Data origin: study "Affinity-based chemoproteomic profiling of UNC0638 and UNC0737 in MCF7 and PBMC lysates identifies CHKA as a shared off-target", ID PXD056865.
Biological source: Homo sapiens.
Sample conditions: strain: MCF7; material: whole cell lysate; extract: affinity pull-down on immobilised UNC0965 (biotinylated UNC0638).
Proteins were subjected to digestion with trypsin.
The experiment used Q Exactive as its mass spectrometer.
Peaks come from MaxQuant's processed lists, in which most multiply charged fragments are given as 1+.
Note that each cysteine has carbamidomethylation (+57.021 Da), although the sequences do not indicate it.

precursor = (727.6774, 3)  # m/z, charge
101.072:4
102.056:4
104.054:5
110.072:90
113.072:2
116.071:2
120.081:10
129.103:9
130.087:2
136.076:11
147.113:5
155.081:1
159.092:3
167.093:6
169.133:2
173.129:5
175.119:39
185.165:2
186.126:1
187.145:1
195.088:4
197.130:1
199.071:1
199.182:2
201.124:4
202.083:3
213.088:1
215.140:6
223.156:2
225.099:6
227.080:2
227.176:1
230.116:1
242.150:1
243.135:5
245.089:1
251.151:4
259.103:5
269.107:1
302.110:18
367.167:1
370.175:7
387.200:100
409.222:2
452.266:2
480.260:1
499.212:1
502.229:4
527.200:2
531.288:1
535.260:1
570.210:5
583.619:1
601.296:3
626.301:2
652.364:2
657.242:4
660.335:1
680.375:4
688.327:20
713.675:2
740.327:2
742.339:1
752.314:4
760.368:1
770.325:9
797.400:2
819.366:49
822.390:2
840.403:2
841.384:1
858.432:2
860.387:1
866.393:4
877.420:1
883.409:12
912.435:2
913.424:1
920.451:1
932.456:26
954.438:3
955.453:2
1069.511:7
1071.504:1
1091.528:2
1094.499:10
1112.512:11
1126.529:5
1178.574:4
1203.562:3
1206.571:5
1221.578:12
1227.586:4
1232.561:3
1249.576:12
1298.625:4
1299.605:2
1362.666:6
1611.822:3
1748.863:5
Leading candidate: (carb)-SNGMHSLIATGHLMSVDPDR
Confidence: 90%
Not ruled out: -
Modified residues: carbamylation on the N-terminus
Formula: C89H145N29O31S2
Precursor mass error: +0.0 ppm
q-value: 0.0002
From protein: Pre-rRNA-processing protein TSR1 homolog (TSR1, Q2NL82)
Observed mass: 2180.010 Da
Fragment matches: [(104.05, "immonium M"), (110.07, "immonium H"), (167.09, "GH-CO internal"), (173.13, "SL-CO internal"), (175.12, "y1"), (195.09, "GH internal"), (199.18, "LI-CO internal"), (201.12, "SL internal"), (213.09, "DP internal"), (223.16, "HL-CO internal"), (225.10, "HS internal"), (227.08, "b2-H2O"), (227.18, "LI internal"), (230.12, "ATG internal"), (245.09, "b2"), (251.15, "HL internal"), (269.11, "MH internal"), (302.11, "b3"), (370.18, "y3-NH3"), (387.20, "y3"), (409.22, "TGHL internal"), (502.23, "y4"), (535.26, "y9 2+"), (570.21, "b5"), (601.30, "y5"), (657.24, "b6"), (688.33, "y6"), (752.31, "b7-H2O"), (770.33, "b7"), (797.40, "y15-H2O 2+"), (819.37, "y7"), (840.40, "b16 2+"), (866.39, "b8-NH3"), (883.41, "b8"), (932.46, "y8"), (954.44, "b9"), (1069.51, "y9"), (1094.50, "b11-H2O"), (1112.51, "b11"), (1126.53, "y10"), (1221.58, "a12"), (1227.59, "y11"), (1232.56, "b12-NH3"), (1249.58, "b12"), (1298.63, "y12"), (1362.67, "b13"), (1611.82, "y15"), (1748.86, "y16")]